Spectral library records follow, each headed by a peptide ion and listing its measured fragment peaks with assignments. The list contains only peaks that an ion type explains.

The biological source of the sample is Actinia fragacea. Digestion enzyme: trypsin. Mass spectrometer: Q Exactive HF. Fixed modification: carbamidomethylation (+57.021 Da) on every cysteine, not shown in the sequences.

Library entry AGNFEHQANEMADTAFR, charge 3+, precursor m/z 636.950
(101.071,22) "a2"
(102.055,40) "E immonium"
(104.053,44) "M immonium"
(110.071,15) "H immonium"
(120.081,81) "F immonium"
(129.066,21) "b2"
(175.119,33) "y1"
(243.108,16) "b3"
(485.212,12) "b9++"
(494.270,55) "y4"
(609.297,67) "y5"
(680.334,100) "y6"
(811.375,39) "y7"
(855.370,20) "b8"
(940.415,26) "y8"
(969.410,16) "b9"
(1098.461,30) "b10"
P(correct): 0.99

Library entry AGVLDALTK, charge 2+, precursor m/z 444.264
(101.071,7) "a2"
(129.066,16) "b2"
(129.102,28) "y1-H2O"
(130.086,9) "y1-NH3"
(147.112,24) "y1"
(200.139,7) "a3"
(228.134,20) "b3"
(230.149,5) "y2-H2O"
(248.160,23) "y2"
(300.154,17) "int LDA"
(361.243,8) "y3"
(432.281,20) "y4"
(547.307,38) "y5"
(660.390,100) "y6"
(759.458,8) "y7"
(816.479,21) "y8"
P(correct): 0.99

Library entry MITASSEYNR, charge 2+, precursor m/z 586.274
(102.055,6) "E immonium"
(104.053,18) "M immonium"
(136.075,40) "Y immonium"
(145.097,7) "int TA-CO"
(155.081,4) "int TA-H2O"
(157.060,4) "int SS-H2O"
(173.092,5) "int TA"
(175.071,5) "int SS"
(175.118,11) "y1"
(215.139,6) "int IT"
(217.136,100) "a2"
(245.131,22) "b2"
(328.168,5) "b3-H2O"
(346.178,7) "b3"
(452.223,7) "y3"
(581.266,4) "y4"
(668.296,15) "y5"
(755.329,38) "y6"
(826.368,26) "y7"
(883.390,5) "b8"
(909.399,6) "y8-H2O"
(927.414,97) "y8"
(1040.499,6) "y9"
P(correct): 0.99

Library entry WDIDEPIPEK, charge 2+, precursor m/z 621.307
(129.102,18) "y1-H2O"
(130.086,7) "y1-NH3"
(147.113,22) "y1"
(159.091,52) "W immonium"
(183.149,9) "int PI-CO"
(199.108,6) "int EP-CO"
(201.123,8) "int DI-CO"
(211.144,5) "int PI"
(227.102,17) "int EP"
(229.118,15) "int DI"
(245.076,4) "int DE"
(274.117,3) "a2"
(276.155,7) "y2"
(302.113,29) "b2"
(342.129,5) "int DEP"
(355.196,5) "y3-H2O"
(373.207,100) "y3"
(455.209,5) "int IDEP"
(583.344,20) "y5"
(694.375,8) "y6-H2O"
(712.383,7) "y6"
(827.412,17) "y7"
(940.495,15) "y8"
(1055.524,16) "y9"
P(correct): 0.99

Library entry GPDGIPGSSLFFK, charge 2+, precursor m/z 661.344
(120.081,28) "F immonium"
(127.087,10) "a2"
(129.102,10) "y1-H2O"
(147.112,10) "y1"
(155.081,10) "b2"
(242.113,5) "a3"
(270.107,26) "b3"
(294.180,9) "y2"
(327.129,21) "b4"
(412.217,74) "a5"
(422.201,7) "b5-H2O"
(424.217,5) "y3-NH3"
(440.213,8) "b5"
(441.248,10) "y3"
(442.228,8) "int PGSSL"
(589.295,8) "int PGSSLF"
(785.416,5) "y7"
(882.468,100) "y8"
P(correct): 0.99